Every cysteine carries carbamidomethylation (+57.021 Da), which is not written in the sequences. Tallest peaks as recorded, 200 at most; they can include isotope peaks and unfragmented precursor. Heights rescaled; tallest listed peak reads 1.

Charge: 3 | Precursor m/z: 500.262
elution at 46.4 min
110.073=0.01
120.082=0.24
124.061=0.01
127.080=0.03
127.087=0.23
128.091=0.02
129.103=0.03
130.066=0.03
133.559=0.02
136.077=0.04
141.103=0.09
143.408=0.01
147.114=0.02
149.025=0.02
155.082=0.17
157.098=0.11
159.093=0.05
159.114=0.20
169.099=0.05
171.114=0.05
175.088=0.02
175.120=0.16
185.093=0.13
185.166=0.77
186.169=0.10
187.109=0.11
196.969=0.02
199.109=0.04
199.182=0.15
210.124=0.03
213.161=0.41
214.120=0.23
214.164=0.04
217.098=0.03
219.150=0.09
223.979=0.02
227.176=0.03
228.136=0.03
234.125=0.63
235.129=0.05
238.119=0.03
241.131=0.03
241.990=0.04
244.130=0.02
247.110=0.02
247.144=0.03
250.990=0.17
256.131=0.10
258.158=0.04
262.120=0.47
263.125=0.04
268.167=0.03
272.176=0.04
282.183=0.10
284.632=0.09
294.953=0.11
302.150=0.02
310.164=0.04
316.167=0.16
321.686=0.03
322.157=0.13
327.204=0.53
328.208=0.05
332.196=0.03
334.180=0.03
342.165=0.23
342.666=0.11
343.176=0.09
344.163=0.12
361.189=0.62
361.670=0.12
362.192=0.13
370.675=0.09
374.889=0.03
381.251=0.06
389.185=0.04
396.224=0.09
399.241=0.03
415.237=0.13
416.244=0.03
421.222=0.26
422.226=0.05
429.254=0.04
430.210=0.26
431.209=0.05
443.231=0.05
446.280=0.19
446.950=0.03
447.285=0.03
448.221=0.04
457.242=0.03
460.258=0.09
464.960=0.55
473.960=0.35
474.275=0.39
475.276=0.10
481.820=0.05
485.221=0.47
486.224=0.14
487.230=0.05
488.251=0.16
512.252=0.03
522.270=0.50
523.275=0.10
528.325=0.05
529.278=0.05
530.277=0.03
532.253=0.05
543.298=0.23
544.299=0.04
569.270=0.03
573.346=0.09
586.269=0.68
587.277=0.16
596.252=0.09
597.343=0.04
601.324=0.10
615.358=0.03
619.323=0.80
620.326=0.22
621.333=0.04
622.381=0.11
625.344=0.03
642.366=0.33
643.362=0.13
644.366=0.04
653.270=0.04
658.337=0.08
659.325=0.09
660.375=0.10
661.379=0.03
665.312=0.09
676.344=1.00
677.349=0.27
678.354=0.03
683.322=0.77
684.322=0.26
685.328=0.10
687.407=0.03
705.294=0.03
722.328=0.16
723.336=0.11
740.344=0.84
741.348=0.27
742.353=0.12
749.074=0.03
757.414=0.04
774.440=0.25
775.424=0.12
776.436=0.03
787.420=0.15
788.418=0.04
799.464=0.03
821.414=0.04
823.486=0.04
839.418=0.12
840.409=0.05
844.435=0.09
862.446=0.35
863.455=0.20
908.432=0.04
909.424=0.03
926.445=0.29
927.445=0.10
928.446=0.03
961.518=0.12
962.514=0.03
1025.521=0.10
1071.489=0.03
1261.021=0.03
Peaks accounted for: 175.120 -> y1, 322.157 -> y2, 485.221 -> y3, 586.269 -> y4, 683.322 -> y5, 342.165 -> y5 2+, 740.344 -> y6, 370.675 -> y6 2+, 839.418 -> y7, 926.445 -> y8, 1025.521 -> y9, 213.161 -> b2, 327.204 -> b3, 474.275 -> b4, 573.346 -> b5, 660.375 -> b6, 258.158 -> y2-CH4SO, 421.222 -> y3-CH4SO, 522.270 -> y4-CH4SO, 284.632 -> y4-H2O 2+, 619.323 -> y5-CH4SO, 665.312 -> y5-H2O, 310.164 -> y5-CH4SO 2+, 676.344 -> y6-CH4SO, 722.328 -> y6-H2O, 361.670 -> y6-H2O 2+, 862.446 -> y8-CH4SO, 908.432 -> y8-H2O, 909.424 -> y8-NH3, 961.518 -> y9-CH4SO, 457.242 -> b4-NH3, 642.366 -> b6-H2O, 185.166 -> a2, 446.280 -> a4, 238.119 -> internal GPT-H2O, 244.130 -> internal SVG, 256.131 -> internal GPT, 316.167 -> internal FVS-H2O, 334.180 -> internal FVS, 361.189 -> internal VNF, 448.221 -> internal NFVS, 460.258 -> internal VNFV, 120.082 -> F immonium, 136.077 -> Y immonium, 186.169 -> a2 iso1, 214.164 -> b2 iso1, 328.208 -> b3 iso1, 342.666 -> y5 2+ iso1, 362.192 -> internal VNF iso1, 422.226 -> y3-CH4SO iso1, 447.285 -> a4 iso1, 475.276 -> b4 iso1, 486.224 -> y3 iso1, 487.230 -> y3 iso2, 523.275 -> y4-CH4SO iso1, 587.277 -> y4 iso1, 620.326 -> y5-CH4SO iso1, 621.333 -> y5-CH4SO iso2, 661.379 -> b6 iso1, 677.349 -> y6-CH4SO iso1, 678.354 -> y6-CH4SO iso2, 684.322 -> y5 iso1, 685.328 -> y5 iso2, 723.336 -> y6-H2O iso1, 741.348 -> y6 iso1, 742.353 -> y6 iso2, 863.455 -> y8-CH4SO iso1, 927.445 -> y8 iso1, 928.446 -> y8 iso2, 962.514 -> y9-CH4SO iso1
Assignment: IVNFVSVGPTYM[Oxidation]R (99%)
Theoretical neutral mass: 1497.7650 Da | Explained intensity: 64% | From protein: Interleukin-4 receptor subunit alpha (IL4R, P24394) | Position in protein: 811-823 | Taxon: Homo sapiens | Precursor neutral mass: 1497.764 Da

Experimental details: Species of origin: Homo sapiens. The sample was digested using trypsin. MS2 fragmentation method: HCD.